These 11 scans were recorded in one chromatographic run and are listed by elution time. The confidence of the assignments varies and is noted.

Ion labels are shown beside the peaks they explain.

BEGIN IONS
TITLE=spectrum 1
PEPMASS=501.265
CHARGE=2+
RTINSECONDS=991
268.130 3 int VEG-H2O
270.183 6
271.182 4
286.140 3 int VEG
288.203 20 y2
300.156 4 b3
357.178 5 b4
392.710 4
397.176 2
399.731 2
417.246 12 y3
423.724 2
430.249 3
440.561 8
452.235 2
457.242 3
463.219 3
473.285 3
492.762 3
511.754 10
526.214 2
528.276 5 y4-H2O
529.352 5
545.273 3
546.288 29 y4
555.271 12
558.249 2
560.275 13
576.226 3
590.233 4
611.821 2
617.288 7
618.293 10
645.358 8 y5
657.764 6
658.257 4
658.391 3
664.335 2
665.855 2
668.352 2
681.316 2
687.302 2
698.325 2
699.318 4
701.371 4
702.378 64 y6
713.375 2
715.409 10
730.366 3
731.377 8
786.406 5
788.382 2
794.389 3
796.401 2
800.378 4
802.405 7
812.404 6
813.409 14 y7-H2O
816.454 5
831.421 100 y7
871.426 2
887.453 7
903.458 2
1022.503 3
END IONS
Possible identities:
  AVEGVEELR, 99%
Theoretical neutral mass: 1000.5189 Da
Explained intensity: 54%
Backbone bonds with an ion: 6 of 8
Protein match: adenosine deaminase (MXAN_3029, Q1D7Y5)

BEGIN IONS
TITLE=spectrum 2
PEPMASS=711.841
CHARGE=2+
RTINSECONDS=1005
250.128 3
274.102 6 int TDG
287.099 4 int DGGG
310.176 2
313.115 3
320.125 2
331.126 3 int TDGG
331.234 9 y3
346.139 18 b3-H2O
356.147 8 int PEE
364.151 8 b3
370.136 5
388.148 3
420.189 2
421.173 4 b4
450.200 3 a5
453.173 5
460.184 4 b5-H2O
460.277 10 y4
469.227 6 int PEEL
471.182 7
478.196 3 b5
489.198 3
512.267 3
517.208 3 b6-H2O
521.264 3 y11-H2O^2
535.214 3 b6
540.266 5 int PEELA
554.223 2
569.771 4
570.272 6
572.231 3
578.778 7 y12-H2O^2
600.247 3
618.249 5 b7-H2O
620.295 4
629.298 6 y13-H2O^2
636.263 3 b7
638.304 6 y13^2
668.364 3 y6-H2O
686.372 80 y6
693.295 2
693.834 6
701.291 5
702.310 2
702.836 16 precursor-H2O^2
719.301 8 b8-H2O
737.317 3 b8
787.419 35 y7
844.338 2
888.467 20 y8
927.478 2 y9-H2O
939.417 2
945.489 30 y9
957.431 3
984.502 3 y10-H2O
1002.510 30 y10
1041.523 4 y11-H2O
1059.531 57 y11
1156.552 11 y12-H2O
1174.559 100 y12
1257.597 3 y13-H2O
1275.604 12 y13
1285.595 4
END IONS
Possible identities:
  FTDGGGTTPEELAK, 99%
Theoretical neutral mass: 1421.6674 Da
Explained intensity: 86%
Backbone bonds with an ion: 10 of 13
Protein match: Peptidase C39 domain-containing protein (MXAN_0115, Q1DG25)

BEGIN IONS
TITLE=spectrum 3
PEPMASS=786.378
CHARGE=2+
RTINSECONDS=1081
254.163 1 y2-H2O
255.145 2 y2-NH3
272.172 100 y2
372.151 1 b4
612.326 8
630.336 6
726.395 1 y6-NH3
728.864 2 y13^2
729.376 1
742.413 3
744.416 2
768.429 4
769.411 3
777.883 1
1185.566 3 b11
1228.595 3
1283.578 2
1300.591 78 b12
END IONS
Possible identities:
  DANAWAAETVRDPR, 90%
Theoretical neutral mass: 1570.7488 Da
Explained intensity: 86%
Backbone bonds with an ion: 4 of 13
Protein match: Restriction/modification enzyme (MXAN_1808, Q1DBB9)

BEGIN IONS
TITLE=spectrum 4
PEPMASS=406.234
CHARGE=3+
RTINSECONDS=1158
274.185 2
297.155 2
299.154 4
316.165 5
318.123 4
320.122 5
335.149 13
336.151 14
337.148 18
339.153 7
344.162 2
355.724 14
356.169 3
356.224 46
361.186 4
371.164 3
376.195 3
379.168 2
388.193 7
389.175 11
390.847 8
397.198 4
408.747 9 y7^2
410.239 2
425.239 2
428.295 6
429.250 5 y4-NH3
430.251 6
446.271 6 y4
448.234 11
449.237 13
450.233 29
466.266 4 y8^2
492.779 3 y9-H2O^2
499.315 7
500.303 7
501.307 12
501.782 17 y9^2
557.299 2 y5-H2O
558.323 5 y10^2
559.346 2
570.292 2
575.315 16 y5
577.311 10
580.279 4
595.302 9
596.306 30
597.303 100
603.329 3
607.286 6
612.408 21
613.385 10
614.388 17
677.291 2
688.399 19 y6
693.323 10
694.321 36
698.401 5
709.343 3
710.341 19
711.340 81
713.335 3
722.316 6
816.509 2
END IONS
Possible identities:
  TLADKLETVAR, 90%
Theoretical neutral mass: 1215.6823 Da
Explained intensity: 12%
Backbone bonds with an ion: 7 of 10
Protein match: Glycosyl transferase, group 1 family protein (MXAN_7445, Q1CVM3)

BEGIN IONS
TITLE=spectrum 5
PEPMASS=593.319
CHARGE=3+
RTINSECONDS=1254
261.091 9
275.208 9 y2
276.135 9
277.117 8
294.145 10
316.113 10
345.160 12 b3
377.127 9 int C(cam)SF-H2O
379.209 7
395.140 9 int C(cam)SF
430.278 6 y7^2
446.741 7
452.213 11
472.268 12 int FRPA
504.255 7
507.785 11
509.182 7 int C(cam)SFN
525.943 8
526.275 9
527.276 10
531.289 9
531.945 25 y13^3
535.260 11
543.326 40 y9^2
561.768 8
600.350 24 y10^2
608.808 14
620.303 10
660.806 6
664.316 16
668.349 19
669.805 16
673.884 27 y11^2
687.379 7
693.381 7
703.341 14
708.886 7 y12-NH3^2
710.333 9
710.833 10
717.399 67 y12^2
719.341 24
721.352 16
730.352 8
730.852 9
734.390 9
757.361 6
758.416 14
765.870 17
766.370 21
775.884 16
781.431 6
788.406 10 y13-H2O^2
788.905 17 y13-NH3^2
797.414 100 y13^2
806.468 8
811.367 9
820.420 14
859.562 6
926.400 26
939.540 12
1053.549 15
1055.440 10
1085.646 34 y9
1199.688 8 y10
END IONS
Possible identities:
  ALC(cam)SFNPEFRPALKK, 99%
Theoretical neutral mass: 1776.9345 Da
Explained intensity: 45%
Backbone bonds with an ion: 7 of 14
Protein match: Small ribosomal subunit protein uS9 (rpsI, Q1DAU4)

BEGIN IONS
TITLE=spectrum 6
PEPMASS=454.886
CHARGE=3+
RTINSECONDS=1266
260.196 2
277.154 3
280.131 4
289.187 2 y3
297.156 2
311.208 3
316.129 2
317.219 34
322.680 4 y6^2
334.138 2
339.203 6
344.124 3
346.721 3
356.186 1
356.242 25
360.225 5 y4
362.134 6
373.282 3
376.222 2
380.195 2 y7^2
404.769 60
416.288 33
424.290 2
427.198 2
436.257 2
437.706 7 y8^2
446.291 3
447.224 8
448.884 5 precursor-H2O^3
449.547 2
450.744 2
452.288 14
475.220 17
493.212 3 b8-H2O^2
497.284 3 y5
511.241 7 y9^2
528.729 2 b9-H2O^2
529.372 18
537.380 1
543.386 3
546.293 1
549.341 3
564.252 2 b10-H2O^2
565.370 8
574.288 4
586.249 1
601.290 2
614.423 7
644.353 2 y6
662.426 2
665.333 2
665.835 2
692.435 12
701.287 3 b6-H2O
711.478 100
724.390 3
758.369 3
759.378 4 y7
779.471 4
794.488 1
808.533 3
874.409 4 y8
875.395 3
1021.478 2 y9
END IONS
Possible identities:
  QNVFDDFHAAAK, 90%
Theoretical neutral mass: 1361.6364 Da
Explained intensity: 11%
Backbone bonds with an ion: 7 of 11
Protein match: prolyl oligopeptidase (MXAN_3129, Q1D7P1)
Looks chimeric with: ESYLVIGK, 2+, precursor 454.76. Ions: y3 317.219, y4 416.288, y5 529.372, y6 692.435, y7 779.471

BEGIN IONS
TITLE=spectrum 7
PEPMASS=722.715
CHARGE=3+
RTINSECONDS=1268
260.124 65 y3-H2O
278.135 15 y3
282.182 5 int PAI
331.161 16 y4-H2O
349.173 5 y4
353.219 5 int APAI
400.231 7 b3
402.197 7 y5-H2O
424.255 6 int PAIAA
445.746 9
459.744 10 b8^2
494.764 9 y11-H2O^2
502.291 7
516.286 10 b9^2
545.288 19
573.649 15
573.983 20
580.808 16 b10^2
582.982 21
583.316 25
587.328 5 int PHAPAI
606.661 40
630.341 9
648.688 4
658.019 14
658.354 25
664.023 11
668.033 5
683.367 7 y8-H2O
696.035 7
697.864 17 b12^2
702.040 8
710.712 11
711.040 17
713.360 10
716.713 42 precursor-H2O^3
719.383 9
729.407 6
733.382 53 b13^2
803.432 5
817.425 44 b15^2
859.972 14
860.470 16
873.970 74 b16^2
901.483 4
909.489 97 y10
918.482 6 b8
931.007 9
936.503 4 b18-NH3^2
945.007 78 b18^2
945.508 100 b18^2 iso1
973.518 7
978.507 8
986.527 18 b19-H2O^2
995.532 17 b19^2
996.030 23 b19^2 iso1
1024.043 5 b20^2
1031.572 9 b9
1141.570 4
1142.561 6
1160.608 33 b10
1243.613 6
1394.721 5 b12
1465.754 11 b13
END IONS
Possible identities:
  RKDGQYGLIEPHAPAIAATGT, 99%
Theoretical neutral mass: 2165.1229 Da
Explained intensity: 69%
Backbone bonds with an ion: 13 of 20
Protein match: Ribosome hibernation promoting factor (yfiA, Q1DDE8)

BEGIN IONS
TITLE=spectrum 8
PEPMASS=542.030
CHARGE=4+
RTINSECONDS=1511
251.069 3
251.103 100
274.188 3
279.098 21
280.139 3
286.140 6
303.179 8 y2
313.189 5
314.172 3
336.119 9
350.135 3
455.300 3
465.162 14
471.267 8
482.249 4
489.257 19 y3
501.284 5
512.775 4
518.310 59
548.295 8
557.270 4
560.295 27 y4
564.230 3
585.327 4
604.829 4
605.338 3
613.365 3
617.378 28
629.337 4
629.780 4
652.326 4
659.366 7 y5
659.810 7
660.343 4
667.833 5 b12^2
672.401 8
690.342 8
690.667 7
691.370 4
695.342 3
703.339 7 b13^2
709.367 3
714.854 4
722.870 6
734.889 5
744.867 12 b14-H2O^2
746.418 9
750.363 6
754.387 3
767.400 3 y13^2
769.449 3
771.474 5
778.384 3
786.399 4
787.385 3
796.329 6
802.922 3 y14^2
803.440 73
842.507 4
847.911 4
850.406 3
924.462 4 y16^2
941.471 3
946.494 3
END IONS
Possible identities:
  VAFNEASLHHLDATVAWQR, 99%
Theoretical neutral mass: 2164.0814 Da
Explained intensity: 16%
Backbone bonds with an ion: 9 of 18
Protein match: Glycine oxidase ThiO (thiO, Q1D4L7)
Looks chimeric with: DYGEVPFVR, 2+, precursor 541.27. Ions: y2 274.188, b2 279.098, b3 336.119, b4 465.162, y4 518.310, b5 564.230, y5 617.378, y6 746.418, y7 803.440

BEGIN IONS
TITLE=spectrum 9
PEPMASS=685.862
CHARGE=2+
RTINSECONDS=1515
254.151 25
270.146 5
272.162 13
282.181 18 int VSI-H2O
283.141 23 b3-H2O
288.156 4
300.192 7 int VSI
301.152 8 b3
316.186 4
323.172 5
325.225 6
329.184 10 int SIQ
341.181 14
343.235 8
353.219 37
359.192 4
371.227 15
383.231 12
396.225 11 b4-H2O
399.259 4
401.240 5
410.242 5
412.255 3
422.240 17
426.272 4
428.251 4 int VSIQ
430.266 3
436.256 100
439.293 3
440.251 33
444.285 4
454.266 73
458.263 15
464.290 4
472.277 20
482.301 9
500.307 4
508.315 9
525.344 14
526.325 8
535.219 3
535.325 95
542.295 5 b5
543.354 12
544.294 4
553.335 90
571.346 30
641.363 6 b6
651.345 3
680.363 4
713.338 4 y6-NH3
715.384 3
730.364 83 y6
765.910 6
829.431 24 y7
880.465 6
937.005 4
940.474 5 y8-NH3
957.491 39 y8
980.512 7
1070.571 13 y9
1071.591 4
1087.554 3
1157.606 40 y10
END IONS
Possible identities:
  NVSIQVPASWNR, 65%
  NVSLQVPASWNR, 25%
Leucine and isoleucine cannot be told apart here.

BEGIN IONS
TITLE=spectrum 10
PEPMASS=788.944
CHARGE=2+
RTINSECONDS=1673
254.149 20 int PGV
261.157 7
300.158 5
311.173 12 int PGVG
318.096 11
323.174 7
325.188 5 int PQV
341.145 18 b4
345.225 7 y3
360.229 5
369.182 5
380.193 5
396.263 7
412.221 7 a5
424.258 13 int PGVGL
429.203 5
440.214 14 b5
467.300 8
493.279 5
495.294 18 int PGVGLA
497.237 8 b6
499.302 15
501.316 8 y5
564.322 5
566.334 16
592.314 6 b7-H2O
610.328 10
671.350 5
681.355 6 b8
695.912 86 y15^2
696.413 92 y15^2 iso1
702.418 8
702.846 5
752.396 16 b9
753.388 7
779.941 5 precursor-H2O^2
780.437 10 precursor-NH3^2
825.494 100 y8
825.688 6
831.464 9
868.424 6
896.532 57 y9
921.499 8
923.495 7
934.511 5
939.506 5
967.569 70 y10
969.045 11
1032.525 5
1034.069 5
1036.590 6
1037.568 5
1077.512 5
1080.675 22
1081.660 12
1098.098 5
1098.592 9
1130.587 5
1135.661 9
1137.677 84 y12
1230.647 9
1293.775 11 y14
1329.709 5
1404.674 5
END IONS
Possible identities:
  DAPGVGLAAPQVGVGLR, 99%
Theoretical neutral mass: 1575.8733 Da
Explained intensity: 69%
Backbone bonds with an ion: 10 of 16
Protein match: Peptide deformylase (def, Q1D6Y1)

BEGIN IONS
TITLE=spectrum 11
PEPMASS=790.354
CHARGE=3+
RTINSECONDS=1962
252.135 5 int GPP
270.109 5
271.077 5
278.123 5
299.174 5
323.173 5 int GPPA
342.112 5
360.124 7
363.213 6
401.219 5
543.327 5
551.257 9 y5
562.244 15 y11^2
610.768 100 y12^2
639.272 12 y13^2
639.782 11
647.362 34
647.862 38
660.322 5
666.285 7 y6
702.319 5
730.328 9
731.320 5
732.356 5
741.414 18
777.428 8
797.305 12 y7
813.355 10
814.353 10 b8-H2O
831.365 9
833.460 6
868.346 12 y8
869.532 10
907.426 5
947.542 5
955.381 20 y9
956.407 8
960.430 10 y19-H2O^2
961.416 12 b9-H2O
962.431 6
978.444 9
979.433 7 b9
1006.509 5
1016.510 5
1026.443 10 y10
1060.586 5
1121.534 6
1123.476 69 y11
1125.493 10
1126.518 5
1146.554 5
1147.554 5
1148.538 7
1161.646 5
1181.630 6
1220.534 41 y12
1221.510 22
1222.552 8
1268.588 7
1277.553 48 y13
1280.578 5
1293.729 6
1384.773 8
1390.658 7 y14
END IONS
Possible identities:
  AC(cam)EAEGLTFIGPPASAMDSMGEK, 90%
Theoretical neutral mass: 2368.0385 Da
Explained intensity: 52%
Backbone bonds with an ion: 10 of 22
Protein match: Propionyl-CoA carboxylase, alpha subunit (pccA, Q1DDA2)

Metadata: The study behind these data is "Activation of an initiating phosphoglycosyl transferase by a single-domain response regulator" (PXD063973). Sample from Myxococcus xanthus DK 1622. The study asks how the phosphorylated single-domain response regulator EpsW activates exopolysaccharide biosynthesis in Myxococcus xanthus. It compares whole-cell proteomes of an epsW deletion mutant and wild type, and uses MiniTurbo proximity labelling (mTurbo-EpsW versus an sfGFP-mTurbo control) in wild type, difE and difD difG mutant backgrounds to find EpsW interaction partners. Recorded for this sample: strain: DK1622 background; material: cells. Enzymatic digestion was performed using trypsin. Run on Orbitrap Exploris 480, fragmented with HCD.